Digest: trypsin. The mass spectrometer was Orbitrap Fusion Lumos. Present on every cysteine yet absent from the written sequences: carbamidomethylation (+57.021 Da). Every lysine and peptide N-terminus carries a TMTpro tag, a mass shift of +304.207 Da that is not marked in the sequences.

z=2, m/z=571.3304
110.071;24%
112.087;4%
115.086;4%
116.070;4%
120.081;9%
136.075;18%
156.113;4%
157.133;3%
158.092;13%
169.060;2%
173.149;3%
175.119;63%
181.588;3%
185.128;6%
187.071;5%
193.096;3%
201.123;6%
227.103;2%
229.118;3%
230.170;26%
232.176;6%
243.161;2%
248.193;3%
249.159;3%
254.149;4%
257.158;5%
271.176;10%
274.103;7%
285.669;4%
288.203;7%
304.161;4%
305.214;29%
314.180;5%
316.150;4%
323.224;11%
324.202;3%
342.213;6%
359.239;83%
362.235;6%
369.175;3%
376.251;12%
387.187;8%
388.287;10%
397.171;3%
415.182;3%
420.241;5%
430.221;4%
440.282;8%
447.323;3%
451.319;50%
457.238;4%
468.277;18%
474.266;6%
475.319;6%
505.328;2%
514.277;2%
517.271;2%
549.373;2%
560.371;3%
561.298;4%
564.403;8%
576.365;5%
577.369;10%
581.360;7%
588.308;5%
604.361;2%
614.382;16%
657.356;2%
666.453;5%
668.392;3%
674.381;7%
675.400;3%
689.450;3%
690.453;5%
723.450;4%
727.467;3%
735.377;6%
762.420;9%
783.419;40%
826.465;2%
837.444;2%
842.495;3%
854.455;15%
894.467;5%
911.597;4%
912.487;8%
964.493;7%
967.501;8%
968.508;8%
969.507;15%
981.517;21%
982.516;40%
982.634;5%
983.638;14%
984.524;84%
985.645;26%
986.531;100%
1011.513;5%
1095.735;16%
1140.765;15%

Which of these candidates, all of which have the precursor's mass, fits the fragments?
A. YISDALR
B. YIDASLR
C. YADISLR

Answer: A
Matched fragment ions of the b and y series: 11 for A, 7 for B and 5 for C.

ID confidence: probable
Peak assignments: 112.087 -> imm R-NH3, 136.075 -> imm Y, 158.092 -> y1-NH3, 175.119 -> y1, 271.176 -> y2-NH3, 274.103 -> int SDA, 288.203 -> y2, 305.214 -> intact tag, 316.150 -> int ISD, 342.213 -> y3-NH3, 359.239 -> y3, 387.187 -> int ISDA, 440.282 -> a1, 457.238 -> y4-NH3, 468.277 -> b1, 474.266 -> y4, 561.298 -> y5, 581.360 -> b2, 657.356 -> y6-NH3, 668.392 -> b3, 674.381 -> y6, 783.419 -> b4, 826.465 -> a5, 854.455 -> b5